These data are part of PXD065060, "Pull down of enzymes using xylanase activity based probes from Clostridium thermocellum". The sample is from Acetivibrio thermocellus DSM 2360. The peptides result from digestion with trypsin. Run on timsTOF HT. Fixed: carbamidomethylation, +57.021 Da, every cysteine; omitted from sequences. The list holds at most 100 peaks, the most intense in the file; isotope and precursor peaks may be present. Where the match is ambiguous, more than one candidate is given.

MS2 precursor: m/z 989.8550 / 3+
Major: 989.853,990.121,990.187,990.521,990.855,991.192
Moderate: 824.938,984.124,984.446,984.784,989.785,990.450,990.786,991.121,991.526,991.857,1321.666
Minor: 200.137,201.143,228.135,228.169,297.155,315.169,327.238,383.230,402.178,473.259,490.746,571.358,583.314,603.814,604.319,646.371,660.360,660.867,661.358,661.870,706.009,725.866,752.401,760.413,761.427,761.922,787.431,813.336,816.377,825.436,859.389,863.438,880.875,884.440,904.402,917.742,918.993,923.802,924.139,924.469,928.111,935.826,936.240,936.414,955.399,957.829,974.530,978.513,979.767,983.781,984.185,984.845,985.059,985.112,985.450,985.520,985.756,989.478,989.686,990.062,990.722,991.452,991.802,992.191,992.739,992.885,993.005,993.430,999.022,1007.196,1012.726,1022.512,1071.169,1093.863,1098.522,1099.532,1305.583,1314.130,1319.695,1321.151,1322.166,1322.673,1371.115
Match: no reliable match